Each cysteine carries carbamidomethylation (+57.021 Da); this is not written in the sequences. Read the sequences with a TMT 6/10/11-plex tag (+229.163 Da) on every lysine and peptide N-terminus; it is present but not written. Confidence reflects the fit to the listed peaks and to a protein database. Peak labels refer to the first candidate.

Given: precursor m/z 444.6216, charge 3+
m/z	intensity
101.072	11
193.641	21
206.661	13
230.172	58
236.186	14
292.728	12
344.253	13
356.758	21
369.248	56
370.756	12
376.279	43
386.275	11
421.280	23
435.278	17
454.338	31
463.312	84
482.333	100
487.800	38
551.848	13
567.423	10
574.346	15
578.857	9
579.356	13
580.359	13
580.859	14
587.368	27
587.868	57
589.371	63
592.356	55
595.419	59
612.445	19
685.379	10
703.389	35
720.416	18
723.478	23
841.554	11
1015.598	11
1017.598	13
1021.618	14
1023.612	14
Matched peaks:
immonium Q: 101.07
b1 2+: 193.64
tag ion: 230.17
b4 2+: 370.76
y1: 376.28
b1: 386.28
b5 2+: 435.28
y2: 463.31
b2-NH3: 482.33
y3-H2O: 574.35
y3: 592.36
b3-NH3: 595.42
b3: 612.45
y4-NH3: 703.39
y4: 720.42
b4-NH3: 723.48
Peptide matches:
1. RLLQESK (confidence 99%)
Mods: only the fixed ones; Molecular formula: C53[13C]8H108N14[15N]2O16; Calculated monoisotopic mass: 1330.8338 Da; Precursor error: +6.9 ppm; Bonds covered: 5 of 6; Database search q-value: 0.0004; Protein: Aminotransferase (Dhaf_1309, B8G247); Species: Desulfitobacterium hafniense

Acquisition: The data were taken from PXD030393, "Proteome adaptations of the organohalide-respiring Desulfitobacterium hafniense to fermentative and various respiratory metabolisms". The specimen is from Desulfitobacterium hafniense DCB-2. Sample details: strain: DCB-2; material: cells; extract: OFF-Gel peptide fraction; fraction: 12. The peptides result from digestion with trypsin. Fragment spectra were generated by HCD and measured on Orbitrap Fusion Lumos.